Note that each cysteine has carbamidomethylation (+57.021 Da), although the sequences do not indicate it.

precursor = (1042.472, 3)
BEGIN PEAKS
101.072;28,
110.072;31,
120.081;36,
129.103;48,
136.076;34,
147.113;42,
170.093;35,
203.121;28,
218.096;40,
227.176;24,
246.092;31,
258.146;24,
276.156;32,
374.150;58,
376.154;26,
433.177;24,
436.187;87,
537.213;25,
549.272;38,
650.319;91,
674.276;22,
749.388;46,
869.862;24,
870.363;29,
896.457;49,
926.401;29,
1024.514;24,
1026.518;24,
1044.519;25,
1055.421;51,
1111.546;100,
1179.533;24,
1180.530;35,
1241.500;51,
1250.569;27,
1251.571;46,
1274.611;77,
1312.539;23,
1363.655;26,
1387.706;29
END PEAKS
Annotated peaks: 101.072: imm. Q, 110.072: imm. H, 120.081: imm. F, 129.103: y1-H2O, 136.076: imm. Y, 147.113: y1, 218.096: a2, 246.092: b2, 258.146: y2-H2O, 276.156: y2, 374.150: b3, 436.187: y3, 537.213: b4, 549.272: y4, 650.319: y5, 674.276: b5, 749.388: y6, 869.862: b15^2+, 870.363: b15^2+ M+1, 896.457: y7, 926.401: b16^2+, 1024.514: y8, 1111.546: y9, 1274.611: y10, 1387.706: y11
Peptide call: NMQYHSNSGKEEGFELYSQFVTLCEK
Posterior probability: 99%
Molecular formula: C136H201N35O46S2
Share of listed intensity explained: 70%
Source protein: D-aminoacyl-tRNA deacylase 2 (DTD2, Q96FN9)
Location: 103-128
Observed mass: 3124.394 Da
Order taken from the database: N1-M2, S6-E15

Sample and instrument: The sample under study is from Homo sapiens. Sample conditions: material: bladder tissue; method: LC-MS/MS, Q Exactive HF. Digestion of the proteins employed trypsin. The spectra were recorded with HCD fragmentation.